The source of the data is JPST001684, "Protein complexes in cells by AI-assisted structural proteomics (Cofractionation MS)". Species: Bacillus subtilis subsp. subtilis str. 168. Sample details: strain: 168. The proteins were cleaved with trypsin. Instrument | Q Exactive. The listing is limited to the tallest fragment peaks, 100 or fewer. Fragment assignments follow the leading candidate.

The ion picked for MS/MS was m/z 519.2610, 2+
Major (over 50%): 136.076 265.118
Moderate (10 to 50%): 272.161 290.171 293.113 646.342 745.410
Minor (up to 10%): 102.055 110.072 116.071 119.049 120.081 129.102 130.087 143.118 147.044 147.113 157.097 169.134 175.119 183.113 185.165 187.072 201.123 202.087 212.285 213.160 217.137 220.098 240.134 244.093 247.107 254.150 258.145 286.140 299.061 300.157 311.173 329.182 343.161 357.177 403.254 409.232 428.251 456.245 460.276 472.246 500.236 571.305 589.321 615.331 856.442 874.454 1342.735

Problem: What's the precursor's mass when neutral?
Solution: Taking the proton mass 1.00728 off the m/z and then multiplying by 2 gives 1036.507 Da.

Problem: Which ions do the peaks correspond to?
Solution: 147.113 is y1 | 290.171 is y2 | 403.254 is y3 | 460.276 is y4 | 589.321 is y5 | 646.342 is y6 | 745.410 is y7 | 874.454 is y8 | 293.113 is b2 | 129.102 is y1-H2O | 130.087 is y1-NH3 | 272.161 is y2-H2O | 571.305 is y5-H2O | 856.442 is y8-H2O | 265.118 is a2 | 157.097 is int. VG | 187.072 is int. GE | 244.093 is int. GEG | 286.140 is int. EVG | 300.157 is int. EGI | 343.161 is int. VGEG | 357.177 is int. GEGI | 102.055 is immonium E | 136.076 is immonium Y

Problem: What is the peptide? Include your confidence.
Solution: YEVGEGIE(me)K 90%